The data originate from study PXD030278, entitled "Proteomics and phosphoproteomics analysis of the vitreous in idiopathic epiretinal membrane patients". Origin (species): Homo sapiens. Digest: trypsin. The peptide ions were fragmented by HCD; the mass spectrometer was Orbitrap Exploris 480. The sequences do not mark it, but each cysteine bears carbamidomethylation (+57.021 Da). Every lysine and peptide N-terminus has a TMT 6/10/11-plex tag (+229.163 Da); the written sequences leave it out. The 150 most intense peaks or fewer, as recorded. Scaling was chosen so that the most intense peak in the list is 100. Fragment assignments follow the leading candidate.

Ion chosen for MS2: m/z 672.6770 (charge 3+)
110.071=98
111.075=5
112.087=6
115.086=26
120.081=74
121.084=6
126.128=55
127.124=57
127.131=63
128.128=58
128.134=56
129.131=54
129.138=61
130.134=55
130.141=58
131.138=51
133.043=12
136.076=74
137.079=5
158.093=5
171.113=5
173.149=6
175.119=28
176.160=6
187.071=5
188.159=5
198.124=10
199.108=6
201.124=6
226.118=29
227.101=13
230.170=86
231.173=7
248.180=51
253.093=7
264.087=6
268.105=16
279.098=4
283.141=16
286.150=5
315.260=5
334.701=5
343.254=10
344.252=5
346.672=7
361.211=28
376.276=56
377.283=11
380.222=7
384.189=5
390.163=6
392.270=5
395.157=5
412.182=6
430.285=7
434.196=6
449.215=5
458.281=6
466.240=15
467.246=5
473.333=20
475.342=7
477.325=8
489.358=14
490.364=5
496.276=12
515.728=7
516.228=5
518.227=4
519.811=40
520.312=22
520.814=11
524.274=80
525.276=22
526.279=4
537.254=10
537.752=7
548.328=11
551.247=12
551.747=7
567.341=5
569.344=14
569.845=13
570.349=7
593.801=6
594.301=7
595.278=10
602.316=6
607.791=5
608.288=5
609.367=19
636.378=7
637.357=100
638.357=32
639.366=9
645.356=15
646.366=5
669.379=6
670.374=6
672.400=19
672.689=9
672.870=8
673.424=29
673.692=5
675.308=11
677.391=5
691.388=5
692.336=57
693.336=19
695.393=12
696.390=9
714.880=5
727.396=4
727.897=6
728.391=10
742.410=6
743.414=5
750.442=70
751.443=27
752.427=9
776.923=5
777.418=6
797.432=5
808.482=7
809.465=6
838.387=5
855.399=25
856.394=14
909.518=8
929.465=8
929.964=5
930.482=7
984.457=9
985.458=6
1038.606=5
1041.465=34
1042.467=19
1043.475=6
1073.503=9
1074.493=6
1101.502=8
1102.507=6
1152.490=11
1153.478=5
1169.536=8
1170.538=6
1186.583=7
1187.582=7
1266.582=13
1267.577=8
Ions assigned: y1 = 175.119; y3 = 466.240; y4 = 595.278; y5 = 692.336; y5²⁺ = 346.672; y6 = 855.399; y8 = 1041.465; y10 = 1266.582; b1 = 361.211; b2 = 524.274; b3 = 637.357; b4 = 750.442; y1-NH3 = 158.093; y2-NH3 = 286.150; y3-NH3 = 449.215; y5-NH3 = 675.308; y9-NH3 = 1152.490; a2 = 496.276; a3 = 609.367; PQG internal = 283.141; EYP internal = 390.163; PQGE internal = 412.182; PEYQ internal = 518.227; R-NH3 immonium = 112.087; Y immonium = 136.076; cleaved tag = 230.170; reporter ion = 126.128; reporter ion = 127.124; reporter ion = 127.131; reporter ion = 128.128; reporter ion = 128.134; reporter ion = 129.131; reporter ion = 129.138; reporter ion = 130.134; reporter ion = 130.141; reporter ion = 131.138; Y immonium isotope = 137.079; cleaved tag isotope = 231.173; y3 isotope = 467.246; b2 isotope = 525.276; b2 2nd isotope = 526.279; b3 isotope = 638.357; b3 2nd isotope = 639.366; y5 isotope = 693.336; b4 isotope = 751.443; y8 isotope = 1042.467; y8 2nd isotope = 1043.475; y10 isotope = 1267.577
Suggested sequence: MYILPQGEYPEYQR
Confidence: 0.99
Mods: only the fixed ones | Mass error: +3.3 ppm | Cleavages seen: 10 of 13 | Taxon: Homo sapiens | Measured neutral mass: 2015.009 Da | Residues the ladder does not order: P5-Q6, G7-E8, Y12-Q13